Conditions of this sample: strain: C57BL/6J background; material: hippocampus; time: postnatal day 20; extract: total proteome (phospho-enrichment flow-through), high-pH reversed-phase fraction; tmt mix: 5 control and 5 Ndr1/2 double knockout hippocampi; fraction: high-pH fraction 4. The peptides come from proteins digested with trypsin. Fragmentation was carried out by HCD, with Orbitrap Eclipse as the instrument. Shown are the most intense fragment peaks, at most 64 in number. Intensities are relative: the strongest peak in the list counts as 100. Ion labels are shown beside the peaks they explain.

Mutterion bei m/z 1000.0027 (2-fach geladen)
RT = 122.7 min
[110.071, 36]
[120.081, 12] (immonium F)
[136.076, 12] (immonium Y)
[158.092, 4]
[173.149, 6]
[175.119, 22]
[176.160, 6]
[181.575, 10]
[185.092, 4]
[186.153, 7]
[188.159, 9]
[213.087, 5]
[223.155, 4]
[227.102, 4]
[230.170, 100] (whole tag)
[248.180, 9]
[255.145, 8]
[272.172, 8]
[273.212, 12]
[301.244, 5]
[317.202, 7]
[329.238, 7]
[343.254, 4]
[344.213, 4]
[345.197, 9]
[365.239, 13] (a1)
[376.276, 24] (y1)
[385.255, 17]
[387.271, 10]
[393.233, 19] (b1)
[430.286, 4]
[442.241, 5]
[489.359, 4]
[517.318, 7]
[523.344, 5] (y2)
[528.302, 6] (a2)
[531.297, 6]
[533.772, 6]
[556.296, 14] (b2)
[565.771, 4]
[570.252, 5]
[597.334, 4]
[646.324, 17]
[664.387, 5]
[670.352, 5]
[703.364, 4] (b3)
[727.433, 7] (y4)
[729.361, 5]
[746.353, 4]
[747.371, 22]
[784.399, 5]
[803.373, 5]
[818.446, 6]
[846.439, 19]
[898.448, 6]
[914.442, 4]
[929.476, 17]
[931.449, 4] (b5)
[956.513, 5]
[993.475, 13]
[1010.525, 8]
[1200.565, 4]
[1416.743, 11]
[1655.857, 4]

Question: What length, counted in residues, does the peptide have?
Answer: Number of residues: 12.

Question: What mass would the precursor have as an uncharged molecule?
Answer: The m/z less the proton mass (1.00728), all multiplied by 2, is 1997.991 Da.

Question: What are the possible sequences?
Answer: [TMT6plex]-YYFNNPEDGFFK[TMT6plex]
Assignment confidence: firm